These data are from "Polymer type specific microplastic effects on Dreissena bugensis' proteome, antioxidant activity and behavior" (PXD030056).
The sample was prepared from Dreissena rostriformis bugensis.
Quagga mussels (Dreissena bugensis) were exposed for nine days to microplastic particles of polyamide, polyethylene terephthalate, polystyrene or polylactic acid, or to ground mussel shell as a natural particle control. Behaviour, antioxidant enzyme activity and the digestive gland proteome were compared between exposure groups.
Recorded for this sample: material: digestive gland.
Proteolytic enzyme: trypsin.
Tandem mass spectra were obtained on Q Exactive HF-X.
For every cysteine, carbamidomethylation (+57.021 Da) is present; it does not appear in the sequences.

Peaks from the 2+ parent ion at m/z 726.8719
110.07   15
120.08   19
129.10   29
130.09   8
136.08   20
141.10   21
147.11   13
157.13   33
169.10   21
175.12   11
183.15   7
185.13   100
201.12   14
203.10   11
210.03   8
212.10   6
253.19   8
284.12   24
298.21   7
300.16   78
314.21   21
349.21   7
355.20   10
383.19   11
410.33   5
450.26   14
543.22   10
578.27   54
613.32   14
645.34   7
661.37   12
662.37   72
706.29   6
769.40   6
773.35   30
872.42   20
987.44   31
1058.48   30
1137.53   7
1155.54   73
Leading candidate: IALPADVCYTTTK
How sure: 99%
Mods: only the fixed ones | Calculated mass: 1451.7330 Da | Precursor error: -2.6 ppm | Share of listed intensity explained: 66% | Bonds covered: 10 of 12 | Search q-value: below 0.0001 | Protein: D-beta-hydroxybutyrate dehydrogenase, mitochondrial (DPMN_032893, A0A9D4M3V8) | Location: 201-213 | Measured neutral mass: 1451.729 Da
Peak labels: 185.13 is b(2); 1155.54 is y(10); 578.27 is y(10)^2+; 157.13 is a(2); 987.44 is y(8); 773.35 is y(6); 1058.48 is y(9); 129.10 is y(1)-H2O; 284.12 is int(PAD); 141.10 is int(PA-CO); 169.10 is int(PA); 872.42 is y(7); 136.08 is immonium Y; 613.32 is y(5); 450.26 is y(4); 147.11 is y(1); 383.19 is int(PADV); 203.10 is int(TT); 543.22 is int(PADVC); 130.09 is y(1)-NH3; 349.21 is y(3); 298.21 is b(3); 1137.53 is y(10)-H2O; 706.29 is int(PADVCY)